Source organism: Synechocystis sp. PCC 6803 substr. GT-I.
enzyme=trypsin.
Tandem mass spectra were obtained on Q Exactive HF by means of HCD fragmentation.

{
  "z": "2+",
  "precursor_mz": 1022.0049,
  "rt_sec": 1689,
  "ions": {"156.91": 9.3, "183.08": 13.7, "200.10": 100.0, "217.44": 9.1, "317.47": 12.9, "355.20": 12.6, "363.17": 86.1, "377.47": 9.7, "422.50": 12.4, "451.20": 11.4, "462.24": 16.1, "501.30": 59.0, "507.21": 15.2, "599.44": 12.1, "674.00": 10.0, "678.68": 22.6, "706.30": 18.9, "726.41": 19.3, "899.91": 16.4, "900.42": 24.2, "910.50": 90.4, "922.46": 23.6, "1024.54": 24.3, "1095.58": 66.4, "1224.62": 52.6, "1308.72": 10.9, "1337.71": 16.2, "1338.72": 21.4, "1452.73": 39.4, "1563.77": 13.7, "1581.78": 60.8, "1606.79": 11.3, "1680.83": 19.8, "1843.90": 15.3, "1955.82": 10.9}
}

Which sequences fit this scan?
1) AQYVEDIEANPSPQPEKK | firm, 99%

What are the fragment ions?
501.30: y4, 726.41: y6, 910.50: y8, 1024.54: y9, 1095.58: y10, 1224.62: y11, 1337.71: y12, 1452.73: y13, 1581.78: y14, 1680.83: y15, 1843.90: y16, 922.46: y16++, 200.10: b2, 363.17: b3, 462.24: b4, 706.30: b6, 1563.77: y14-H2O, 183.08: b2-NH3, 355.20: int PEK, 507.21: int YVED, 1338.72: y12 iso1

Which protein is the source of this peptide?
Sll1911 protein (sll1911, P73253), residues 12 to 29.

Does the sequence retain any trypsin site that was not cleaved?
missed=1; after K17.

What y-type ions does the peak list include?
y4, y6, y8, y9, y10, y11, y12, y13, y14, y15 and y16.

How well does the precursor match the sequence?
Calculated m/z 1022.0051 implies an error of -0.2 ppm.